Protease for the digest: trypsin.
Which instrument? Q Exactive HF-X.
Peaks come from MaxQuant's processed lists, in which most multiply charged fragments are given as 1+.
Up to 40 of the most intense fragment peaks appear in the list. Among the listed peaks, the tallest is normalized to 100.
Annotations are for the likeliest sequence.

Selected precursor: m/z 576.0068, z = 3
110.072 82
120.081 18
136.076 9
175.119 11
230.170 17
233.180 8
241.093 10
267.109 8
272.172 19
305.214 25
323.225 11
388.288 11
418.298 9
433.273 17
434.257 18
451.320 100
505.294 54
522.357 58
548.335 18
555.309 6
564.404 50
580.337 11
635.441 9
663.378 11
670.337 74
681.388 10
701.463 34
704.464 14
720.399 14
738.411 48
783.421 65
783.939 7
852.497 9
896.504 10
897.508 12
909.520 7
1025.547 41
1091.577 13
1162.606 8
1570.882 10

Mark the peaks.
451.320	y(1) +K[+304.2071]
564.404	y(2) +L
701.463	y(3) +H
555.309	b(2) +[+304.2071]-SY
670.337	b(3) +D
783.421	b(4) +L
896.504	b(5) +I
1025.547	b(6) +E
1162.606	b(7) +H
267.109	internal EH
110.072	immonium H
136.076	immonium Y
305.214	tag ion

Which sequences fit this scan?
[+304.2071]-SYDLIEHLK[+304.2071] - 0.99

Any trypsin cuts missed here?
No missed sites.

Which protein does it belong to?
Heparin cofactor 2 (SERPIND1, A0A9F2R8N1), residues 398 to 406.

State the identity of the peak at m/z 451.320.
Assignment for m/z 451.320: y(1), i.e. the last residue (K), charge 1+.

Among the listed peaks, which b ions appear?
b2, b3, b4, b5, b6 and b7.